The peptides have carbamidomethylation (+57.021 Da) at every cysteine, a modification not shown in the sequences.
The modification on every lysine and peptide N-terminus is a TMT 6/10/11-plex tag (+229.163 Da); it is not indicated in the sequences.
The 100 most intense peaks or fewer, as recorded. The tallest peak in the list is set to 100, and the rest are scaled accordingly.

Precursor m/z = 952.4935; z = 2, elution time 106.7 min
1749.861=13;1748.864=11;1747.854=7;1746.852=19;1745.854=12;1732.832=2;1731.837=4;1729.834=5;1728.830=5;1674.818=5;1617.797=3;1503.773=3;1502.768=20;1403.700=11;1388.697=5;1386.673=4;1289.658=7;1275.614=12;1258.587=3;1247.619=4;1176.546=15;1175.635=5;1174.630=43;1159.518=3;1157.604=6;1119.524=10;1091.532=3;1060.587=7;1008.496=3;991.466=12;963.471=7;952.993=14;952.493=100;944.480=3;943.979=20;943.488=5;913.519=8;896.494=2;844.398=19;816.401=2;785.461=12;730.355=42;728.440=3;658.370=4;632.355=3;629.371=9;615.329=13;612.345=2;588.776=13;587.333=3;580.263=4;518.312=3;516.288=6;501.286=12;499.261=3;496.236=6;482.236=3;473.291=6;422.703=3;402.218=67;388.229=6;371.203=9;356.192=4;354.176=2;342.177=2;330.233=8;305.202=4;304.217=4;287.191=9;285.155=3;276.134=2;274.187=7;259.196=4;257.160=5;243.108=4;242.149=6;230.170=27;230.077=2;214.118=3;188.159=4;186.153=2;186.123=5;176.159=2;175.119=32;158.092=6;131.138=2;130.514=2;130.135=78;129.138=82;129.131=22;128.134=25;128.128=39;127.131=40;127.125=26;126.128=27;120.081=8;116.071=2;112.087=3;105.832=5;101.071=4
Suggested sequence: GDVNDNFQGVLQNVR
P(correct): 99%
Other possibilities: nothing close
Modified residues: only the fixed ones | Precursor mass error: -1.4 ppm | Explained intensity: 86% | Backbone bonds with an ion: 14 of 14 | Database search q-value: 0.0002 | Species: Mus musculus | Stretches of unproven order: none
Peak assignments:
- imm Q, 101.071
- imm R-NH3, 112.087
- imm F, 120.081
- tag reporter, 126.128
- tag reporter, 127.125
- tag reporter, 127.131
- tag reporter, 128.128
- tag reporter, 128.134
- tag reporter, 129.131
- tag reporter, 129.138
- tag reporter, 130.135
- tag reporter, 131.138
- y_1-NH3+, 158.092
- y_1+, 175.119
- int VN-CO, 186.123
- int VN, 214.118
- int ND, 230.077
- tag ion, 230.170
- int LQ, 242.149
- int QN, 243.108
- y_2-NH3+, 257.160
- a_1+, 259.196
- y_2+, 274.187
- int FQ, 276.134
- int QGV, 285.155
- b_1+, 287.191
- int QNV, 342.177
- int LQN, 356.192
- y_3-NH3+, 371.203
- y_3+, 388.229
- b_2+, 402.218
- a_3+, 473.291
- y_4-NH3+, 499.261
- b_3+, 501.286
- y_4+, 516.288
- a_4+, 587.333
- y_5-NH3+, 612.345
- b_4+, 615.329
- y_5+, 629.371
- y_6+, 728.440
- b_5+, 730.355
- y_7+, 785.461
- a_6+, 816.401
- b_6+, 844.398
- y_8-NH3+, 896.494
- y_8+, 913.519
- p-H2O++, 943.488
- p-NH3++, 943.979
- p-NH3++ isotope, 944.480
- p++, 952.493
- p++ isotope, 952.993
- a_7+, 963.471
- b_7+, 991.466
- y_9+, 1060.587
- a_8+, 1091.532
- b_8+, 1119.524
- y_10-NH3+, 1157.604
- b_9-NH3+, 1159.518
- y_10+, 1174.630
- y_10+ isotope, 1175.635
- b_9+, 1176.546
- a_10+, 1247.619
- b_10-NH3+, 1258.587
- b_10+, 1275.614
- y_11+, 1289.658
- y_12-NH3+, 1386.673
- b_11+, 1388.697
- y_12+, 1403.700
- y_13+, 1502.768
- y_13+ isotope, 1503.773
- y_14+, 1617.797

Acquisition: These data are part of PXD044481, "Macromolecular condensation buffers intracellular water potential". The sample analysed here came from Mus musculus. The sample: material: primary lung fibroblasts; tmt channels: control, hypoosmotic, hyperosmotic, low temperature, high temperature (duplicates) mixed in one run. The proteins were cleaved with trypsin. Acquisition: HCD on Q Exactive.